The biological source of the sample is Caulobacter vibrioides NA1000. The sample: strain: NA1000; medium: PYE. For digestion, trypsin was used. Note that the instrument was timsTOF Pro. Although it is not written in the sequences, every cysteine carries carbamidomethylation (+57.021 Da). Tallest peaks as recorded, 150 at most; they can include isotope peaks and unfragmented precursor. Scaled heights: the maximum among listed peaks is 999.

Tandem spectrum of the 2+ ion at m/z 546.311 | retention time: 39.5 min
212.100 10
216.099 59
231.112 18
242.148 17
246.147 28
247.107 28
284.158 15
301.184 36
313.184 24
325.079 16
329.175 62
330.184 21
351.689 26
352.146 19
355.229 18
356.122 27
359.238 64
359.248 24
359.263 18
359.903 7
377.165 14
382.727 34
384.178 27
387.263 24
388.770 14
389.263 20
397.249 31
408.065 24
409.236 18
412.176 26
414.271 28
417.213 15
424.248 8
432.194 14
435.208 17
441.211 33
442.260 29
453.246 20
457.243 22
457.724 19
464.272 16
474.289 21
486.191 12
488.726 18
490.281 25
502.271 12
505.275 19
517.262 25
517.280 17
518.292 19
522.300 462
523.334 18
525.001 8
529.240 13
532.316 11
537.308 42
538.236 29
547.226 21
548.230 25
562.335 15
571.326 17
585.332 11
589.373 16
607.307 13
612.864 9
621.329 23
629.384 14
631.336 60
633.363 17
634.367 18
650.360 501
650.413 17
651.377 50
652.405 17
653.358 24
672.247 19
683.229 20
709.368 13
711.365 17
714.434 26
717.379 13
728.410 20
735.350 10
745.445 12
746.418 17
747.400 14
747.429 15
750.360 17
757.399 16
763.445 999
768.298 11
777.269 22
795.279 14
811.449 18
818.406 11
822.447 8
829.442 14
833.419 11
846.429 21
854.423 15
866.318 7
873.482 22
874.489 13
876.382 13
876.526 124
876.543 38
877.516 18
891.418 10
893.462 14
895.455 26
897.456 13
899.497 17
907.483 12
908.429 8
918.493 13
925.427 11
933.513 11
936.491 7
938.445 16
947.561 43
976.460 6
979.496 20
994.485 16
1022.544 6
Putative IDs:
  SGAILQYLAR (confidence 99%)
Mods: none | Molecular formula: C49H82N14O14 | Theoretical neutral mass: 1090.6135 Da | Cleavages seen: 6 of 9 | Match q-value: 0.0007 | Protein match: Glutathione S-transferase (CCNA_02516, A0A0H3CAQ4) | Residues: 74-83 | Precursor neutral mass: 1090.607 Da | Residues the ladder does not order: S1-G2, L8-R10
Peak labels:
- 763.445: y6
- 650.360: y5
- 522.300: y4
- 876.526: y7
- 359.238: y3
- 329.175: b4
- 216.099: b3
- 947.561: y8
- 537.308: p-H2O(2+)
- 301.184: a4
- 442.260: b5
- 414.271: a5
- 474.289: y8(2+)
- 505.275: y4-NH3
- 518.292: int(ILQY)
- 746.418: y6-NH3
- 899.497: b9-H2O
- 242.148: int(LQ)
- 829.442: b8-NH3
- 424.248: b5-H2O